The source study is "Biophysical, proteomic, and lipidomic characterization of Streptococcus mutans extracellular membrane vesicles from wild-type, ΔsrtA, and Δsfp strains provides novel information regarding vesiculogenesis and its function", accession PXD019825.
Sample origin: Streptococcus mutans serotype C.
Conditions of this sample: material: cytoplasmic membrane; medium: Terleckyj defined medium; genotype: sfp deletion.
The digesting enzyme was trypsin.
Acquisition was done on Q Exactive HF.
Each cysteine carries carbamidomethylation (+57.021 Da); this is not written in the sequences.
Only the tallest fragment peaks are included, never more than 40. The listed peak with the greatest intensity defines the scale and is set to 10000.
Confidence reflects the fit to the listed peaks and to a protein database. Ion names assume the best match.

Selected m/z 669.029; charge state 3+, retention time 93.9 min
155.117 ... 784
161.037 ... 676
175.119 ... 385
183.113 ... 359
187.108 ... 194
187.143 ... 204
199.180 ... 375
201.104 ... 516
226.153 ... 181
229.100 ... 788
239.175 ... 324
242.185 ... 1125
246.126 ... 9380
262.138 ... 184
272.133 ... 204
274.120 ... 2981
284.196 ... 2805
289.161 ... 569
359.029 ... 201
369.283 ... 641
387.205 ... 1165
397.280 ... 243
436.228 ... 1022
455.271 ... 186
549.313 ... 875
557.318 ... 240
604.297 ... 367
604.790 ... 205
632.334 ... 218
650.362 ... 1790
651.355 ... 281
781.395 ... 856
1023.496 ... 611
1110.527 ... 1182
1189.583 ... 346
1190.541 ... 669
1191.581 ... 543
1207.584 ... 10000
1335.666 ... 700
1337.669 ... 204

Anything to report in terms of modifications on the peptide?
No, none to report.

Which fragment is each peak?
y1+ 175.119, y3+ 289.161, y4+ 436.228, y5+ 549.313, y6+ 650.362, y7+ 781.395, y10+ 1023.496, y11+ 1110.527, y12+ 1207.584, y12++ 604.297, y13+ 1335.666, b2+ 274.120, b3+ 387.205, b5+ 557.318, y3-NH3+ 272.133, y12-H2O+ 1189.583, y12-NH3+ 1190.541, a2+ 246.126, int(KP) 226.153, int(IK) 242.185, int(LLG) 284.196, int(LLGL) 397.280

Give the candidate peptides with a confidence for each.
CLLGLIKPSGGQMTLFGGR - 0.99

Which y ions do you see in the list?
y1, y3, y4, y5, y6, y7, y10, y11, y12 and y13.

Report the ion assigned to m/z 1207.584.
Peak m/z 1207.584 -> y12+: the last 12 residues (PSGGQMTLFGGR), charge 1+.

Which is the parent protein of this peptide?
ABC transporter ATP-binding protein (IGS65_002910, A0AAX1K4M4), residues 54 to 72.